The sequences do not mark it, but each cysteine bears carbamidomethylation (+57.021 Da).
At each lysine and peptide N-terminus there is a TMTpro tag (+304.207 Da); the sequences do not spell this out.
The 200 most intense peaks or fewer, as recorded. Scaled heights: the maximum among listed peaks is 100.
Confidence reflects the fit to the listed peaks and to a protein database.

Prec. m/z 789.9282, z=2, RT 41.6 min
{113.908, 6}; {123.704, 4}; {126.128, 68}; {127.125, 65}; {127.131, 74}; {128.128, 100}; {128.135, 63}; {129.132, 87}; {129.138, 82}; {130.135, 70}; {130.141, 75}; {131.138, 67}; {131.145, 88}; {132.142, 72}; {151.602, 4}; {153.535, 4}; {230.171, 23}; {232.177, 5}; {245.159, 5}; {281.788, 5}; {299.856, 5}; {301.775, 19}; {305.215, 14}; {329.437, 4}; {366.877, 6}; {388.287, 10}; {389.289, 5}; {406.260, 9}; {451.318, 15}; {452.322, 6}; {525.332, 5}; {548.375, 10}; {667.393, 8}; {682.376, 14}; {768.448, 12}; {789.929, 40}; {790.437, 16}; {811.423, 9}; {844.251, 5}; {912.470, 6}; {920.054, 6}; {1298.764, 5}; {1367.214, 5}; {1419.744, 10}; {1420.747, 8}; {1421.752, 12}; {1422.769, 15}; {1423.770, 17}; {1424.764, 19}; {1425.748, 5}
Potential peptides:
1. TFEETSEK (confidence 0.98)
Modified residues: only the fixed ones | Formula: C57[13C]14H113N11[15N]4O24 | Monoisotopic mass: 1577.8434 Da | Error: -1.0 ppm | Explained intensity: 83% | Bond coverage: 5 of 7 | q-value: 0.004
Ions assigned: 126.13 reporter, 127.13 reporter, 127.13 reporter, 128.13 reporter, 128.14 reporter, 129.13 reporter, 129.14 reporter, 130.14 reporter, 130.14 reporter, 131.14 reporter, 131.15 reporter, 132.14 reporter, 305.22 cleaved tag, 406.26 b1+, 451.32 y1+, 452.32 y1+ isotope, 525.33 a2+, 667.39 y3+, 682.38 b3+, 768.45 y4+, 789.93 parent++, 790.44 parent++ isotope, 811.42 b4+, 912.47 b5+

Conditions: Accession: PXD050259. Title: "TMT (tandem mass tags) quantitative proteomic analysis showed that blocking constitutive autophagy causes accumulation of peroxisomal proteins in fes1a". Sampled organism(s): Arabidopsis thaliana. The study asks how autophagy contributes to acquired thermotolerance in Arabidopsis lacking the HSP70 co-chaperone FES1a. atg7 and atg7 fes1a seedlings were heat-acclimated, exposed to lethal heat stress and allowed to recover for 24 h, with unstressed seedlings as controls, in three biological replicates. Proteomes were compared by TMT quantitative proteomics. Sample details: material: seedlings; medium: MS solid medium. Digested with trypsin. Peptides were fragmented with HCD and the spectra were recorded on Q Exactive HF.